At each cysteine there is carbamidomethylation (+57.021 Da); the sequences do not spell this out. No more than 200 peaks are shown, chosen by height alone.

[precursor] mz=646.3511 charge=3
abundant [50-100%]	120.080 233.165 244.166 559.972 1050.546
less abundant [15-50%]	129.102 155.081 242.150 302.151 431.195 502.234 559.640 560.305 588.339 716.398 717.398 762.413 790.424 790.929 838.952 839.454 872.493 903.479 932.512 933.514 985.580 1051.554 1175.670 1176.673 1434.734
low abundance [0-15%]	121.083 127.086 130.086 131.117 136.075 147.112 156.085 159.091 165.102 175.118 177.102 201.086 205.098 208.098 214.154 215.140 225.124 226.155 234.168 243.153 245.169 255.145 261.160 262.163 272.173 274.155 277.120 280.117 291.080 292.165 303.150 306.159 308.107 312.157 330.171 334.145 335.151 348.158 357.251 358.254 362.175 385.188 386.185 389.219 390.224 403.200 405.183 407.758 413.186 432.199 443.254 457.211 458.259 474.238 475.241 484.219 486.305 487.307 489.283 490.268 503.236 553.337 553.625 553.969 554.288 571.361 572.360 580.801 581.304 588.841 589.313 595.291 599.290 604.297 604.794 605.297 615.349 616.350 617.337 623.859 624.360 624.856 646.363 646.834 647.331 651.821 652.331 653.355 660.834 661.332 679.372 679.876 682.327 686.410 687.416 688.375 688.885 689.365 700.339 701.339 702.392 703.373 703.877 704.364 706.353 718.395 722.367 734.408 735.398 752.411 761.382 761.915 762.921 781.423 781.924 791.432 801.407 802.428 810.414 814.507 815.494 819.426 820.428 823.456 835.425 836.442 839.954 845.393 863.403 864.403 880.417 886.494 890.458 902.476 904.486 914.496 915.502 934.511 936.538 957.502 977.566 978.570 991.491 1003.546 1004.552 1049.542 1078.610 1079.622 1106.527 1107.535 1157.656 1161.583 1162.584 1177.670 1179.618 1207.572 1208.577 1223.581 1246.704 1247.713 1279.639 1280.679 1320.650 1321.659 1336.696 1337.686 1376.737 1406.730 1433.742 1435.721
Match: FLPGFEAPTYKDTLLPK, probability 0.99
Mods: none; Molecular formula: C94H141N19O25; Monoisotopic mass: 1936.0346 Da; Error: -1.6 ppm; Explained intensity: 43%; Backbone bonds with an ion: 13 of 16; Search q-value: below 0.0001; Order not fixed by the main ion series: F1-L2, D12-L14
Fragment ions: 120.080 imm F, 121.083 imm F M+1, 129.102 y1-H2O, 130.086 y1-NH3, 136.075 imm Y, 147.112 y1, 226.155 y2-H2O, 233.165 a2, 234.168 a2 M+1, 244.166 y2, 245.169 y2 M+1, 261.160 b2, 262.163 b2 M+1, 302.151 internal PGF, 348.158 internal FEA, 357.251 y3, 358.254 y3 M+1, 362.175 internal PTY, 407.758 y7(2+), 431.195 internal PGFE, 432.199 internal PGFE M+1, 443.254 internal DTLL, 458.259 internal KDTL, 489.283 y8(2+), 490.268 internal PTYK, 502.234 internal PGFEA, 503.236 internal PGFEA M+1, 559.640 y15(3+), 588.339 y10(2+), 588.841 y10(2+) M+1, 605.297 internal PTYKD, 615.349 y11-NH3(2+), 623.859 y11(2+), 624.360 y11(2+) M+1, 624.856 y11(2+) M+2, 679.372 y12-H2O(2+), 679.876 y12-H2O(2+) M+1, 686.410 y6, 687.416 y6 M+1, 688.375 y12(2+), 761.915 y13(2+), 781.423 y14-H2O(2+), 781.924 y14-H2O(2+) M+1, 790.424 y14(2+), 790.929 y14(2+) M+1, 791.432 y14(2+) M+2, 814.507 y7, 838.952 y15(2+), 886.494 y16-H2O(2+), 977.566 y8, 978.570 y8 M+1, 1078.610 y9, 1079.622 y9 M+1, 1157.656 y10-H2O, 1175.670 y10, 1176.673 y10 M+1, 1177.670 y10 M+2, 1246.704 y11, 1247.713 y11 M+1
Apparently also in the isolation window: LQFWTETLPR [z=2] - 175.118 y1, 242.150 b2, 272.173 y2, 389.219 b3, 486.305 y4, 716.398 y6, 902.476 y7, 1049.542 y8

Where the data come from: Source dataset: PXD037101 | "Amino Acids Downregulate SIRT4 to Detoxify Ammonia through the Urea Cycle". The sample originates from Mus musculus. Recorded for this sample: material: liver; extract: carbamyl-lysine peptide immunoenrichment. The proteins underwent trypsin digestion. Fragmentation: HCD; instrument: Orbitrap Fusion Lumos.